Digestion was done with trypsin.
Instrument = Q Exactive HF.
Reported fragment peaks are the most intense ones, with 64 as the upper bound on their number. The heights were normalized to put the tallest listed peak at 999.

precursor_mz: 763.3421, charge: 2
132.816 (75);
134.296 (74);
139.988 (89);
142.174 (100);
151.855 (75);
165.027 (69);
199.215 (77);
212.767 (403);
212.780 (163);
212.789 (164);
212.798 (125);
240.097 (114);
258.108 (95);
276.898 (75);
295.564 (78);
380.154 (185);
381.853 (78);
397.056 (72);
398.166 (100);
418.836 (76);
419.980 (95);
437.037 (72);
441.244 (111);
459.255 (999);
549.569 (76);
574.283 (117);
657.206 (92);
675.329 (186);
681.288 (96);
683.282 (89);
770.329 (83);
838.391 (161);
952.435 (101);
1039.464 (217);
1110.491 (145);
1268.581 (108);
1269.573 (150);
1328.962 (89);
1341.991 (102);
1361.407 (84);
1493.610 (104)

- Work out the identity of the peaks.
  459.255  y5
574.283  y6
675.329  y7
838.391  y8
952.435  y9
1039.464  y10
1268.581  y13
258.108  b2
441.244  y5-H2O
240.097  b2-H2O
398.166  b4-H2O

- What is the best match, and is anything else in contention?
  EQGTASNYTDPGGTK
Reliability: 99%
Other candidates: none in contention